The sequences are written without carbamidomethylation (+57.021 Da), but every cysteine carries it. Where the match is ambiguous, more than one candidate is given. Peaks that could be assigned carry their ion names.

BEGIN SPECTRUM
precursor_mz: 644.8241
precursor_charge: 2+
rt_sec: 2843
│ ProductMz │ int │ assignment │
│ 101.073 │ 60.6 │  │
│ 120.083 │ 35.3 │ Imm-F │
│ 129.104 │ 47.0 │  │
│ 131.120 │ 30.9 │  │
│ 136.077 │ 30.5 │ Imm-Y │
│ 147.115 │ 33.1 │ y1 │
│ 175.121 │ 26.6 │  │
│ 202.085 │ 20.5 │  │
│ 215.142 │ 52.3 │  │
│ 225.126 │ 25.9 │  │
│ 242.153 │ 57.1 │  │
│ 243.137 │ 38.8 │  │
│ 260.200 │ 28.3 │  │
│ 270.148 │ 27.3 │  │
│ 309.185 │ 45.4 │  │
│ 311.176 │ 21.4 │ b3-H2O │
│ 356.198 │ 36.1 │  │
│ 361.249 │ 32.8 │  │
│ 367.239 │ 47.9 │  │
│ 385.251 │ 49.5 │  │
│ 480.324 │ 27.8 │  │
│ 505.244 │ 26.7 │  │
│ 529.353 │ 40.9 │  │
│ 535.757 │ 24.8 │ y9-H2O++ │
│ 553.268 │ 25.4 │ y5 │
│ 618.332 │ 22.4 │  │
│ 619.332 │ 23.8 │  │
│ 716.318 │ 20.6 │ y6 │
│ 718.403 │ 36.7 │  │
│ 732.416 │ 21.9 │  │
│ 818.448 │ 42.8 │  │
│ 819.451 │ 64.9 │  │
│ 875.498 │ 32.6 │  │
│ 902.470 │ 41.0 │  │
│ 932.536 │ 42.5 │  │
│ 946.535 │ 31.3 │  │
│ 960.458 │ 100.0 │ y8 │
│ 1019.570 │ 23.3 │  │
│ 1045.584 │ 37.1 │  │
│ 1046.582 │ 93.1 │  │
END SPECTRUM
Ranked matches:
- ISQPFYSDFGK (confidence 90%)
Modifications: none
Matched intensity: 19%
Backbone bonds with an ion: 4 of 10
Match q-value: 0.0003
Observed mass: 1287.634 Da

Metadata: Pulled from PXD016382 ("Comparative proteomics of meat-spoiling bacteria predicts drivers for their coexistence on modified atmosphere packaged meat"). Recorded for this sample: material: bacterial cells; medium: meat simulation medium; time: exponential growth phase. Protease: trypsin. Instrument: Q Exactive HF-X; fragmentation: HCD.